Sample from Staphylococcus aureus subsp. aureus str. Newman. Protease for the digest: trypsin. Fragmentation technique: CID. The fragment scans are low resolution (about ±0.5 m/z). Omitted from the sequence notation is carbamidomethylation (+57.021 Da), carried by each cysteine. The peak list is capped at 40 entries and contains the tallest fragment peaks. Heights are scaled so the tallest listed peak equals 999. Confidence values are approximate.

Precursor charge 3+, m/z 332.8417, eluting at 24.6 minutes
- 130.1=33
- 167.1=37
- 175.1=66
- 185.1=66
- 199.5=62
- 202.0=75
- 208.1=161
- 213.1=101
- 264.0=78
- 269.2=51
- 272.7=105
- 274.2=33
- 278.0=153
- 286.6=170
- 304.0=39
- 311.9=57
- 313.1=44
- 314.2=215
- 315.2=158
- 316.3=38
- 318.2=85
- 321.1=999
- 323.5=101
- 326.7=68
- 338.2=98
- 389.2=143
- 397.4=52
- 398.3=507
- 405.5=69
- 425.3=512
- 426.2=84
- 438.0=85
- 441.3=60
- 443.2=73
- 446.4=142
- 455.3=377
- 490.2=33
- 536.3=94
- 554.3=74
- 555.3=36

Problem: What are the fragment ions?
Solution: 175.1 [y1]; 338.2 [y2]; 425.3 [y3]; 398.3 [y6 2+]; 455.3 [y7 2+]; 202.0 [b2]; 286.6 [b5 2+]; 536.3 [y4-H2O]; 389.2 [y6-H2O 2+]; 446.4 [y7-H2O 2+]; 185.1 [b2-NH3]; 213.1 [y3 2+ or b4-H2O 2+]; 278.0 [y4 2+ or b5-H2O 2+]; 321.1 [y2-NH3 or b6-H2O 2+]; 426.2 [y3 isotope]

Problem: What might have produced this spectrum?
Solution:
1. SNKLESYR - confident, 99%

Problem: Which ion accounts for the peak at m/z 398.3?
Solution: Identity of m/z 398.3: y6 2+ - the last 6 residues (KLESYR), charge 2+.

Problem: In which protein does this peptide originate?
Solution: DAHP synthetase-chorismate mutase (NWMN_1630, A0A0H3K927), residues 2 to 9.

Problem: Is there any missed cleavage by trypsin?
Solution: The peptide has 1, after K3.

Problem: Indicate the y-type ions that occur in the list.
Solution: y1, y2, y3, y6 and y7.